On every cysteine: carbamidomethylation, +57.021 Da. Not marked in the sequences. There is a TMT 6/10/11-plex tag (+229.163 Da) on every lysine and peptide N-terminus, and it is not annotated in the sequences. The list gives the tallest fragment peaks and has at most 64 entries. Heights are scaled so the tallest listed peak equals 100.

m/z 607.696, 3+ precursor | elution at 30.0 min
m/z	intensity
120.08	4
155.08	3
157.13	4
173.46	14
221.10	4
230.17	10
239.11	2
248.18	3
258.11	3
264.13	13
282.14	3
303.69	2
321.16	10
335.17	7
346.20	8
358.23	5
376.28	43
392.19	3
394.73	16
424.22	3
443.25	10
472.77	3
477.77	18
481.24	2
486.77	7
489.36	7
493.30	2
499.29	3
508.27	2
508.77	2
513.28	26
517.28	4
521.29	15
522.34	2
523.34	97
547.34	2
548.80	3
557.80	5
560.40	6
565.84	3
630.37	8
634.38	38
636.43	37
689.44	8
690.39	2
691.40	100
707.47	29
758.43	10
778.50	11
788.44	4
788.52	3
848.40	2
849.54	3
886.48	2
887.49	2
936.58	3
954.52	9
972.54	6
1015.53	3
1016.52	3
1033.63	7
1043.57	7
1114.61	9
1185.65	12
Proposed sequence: QYIGPPSAAAIFK [99%]
Monoisotopic mass: 1820.0602 Da | Bonds covered: 12 of 12 | Taxon: Homo sapiens | Stretches of unproven order: none
Marked peaks: {"376.28": "y1", "523.34": "y2", "636.43": "y3", "707.47": "y4", "778.50": "y5", "849.54": "y6", "936.58": "y7", "1033.63": "y8", "565.84": "y9^2", "358.23": "b1", "521.29": "b2", "634.38": "b3", "691.40": "b4", "972.54": "b7", "1043.57": "b8", "1114.61": "b9", "1185.65": "b10", "954.52": "b7-H2O", "493.30": "a2", "155.08": "int GP", "264.13": "int PPS-H2O", "282.14": "int PPS", "424.22": "int PPSAA", "120.08": "immonium F", "230.17": "intact tag"}

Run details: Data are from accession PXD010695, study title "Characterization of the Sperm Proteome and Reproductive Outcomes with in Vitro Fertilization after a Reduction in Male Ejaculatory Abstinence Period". Derived from Homo sapiens. Experimental condition: material: sperm from semen; clinical group: normal. Peptides were produced with trypsin as the protease. Precursors were fragmented using HCD; instrument: Orbitrap Fusion.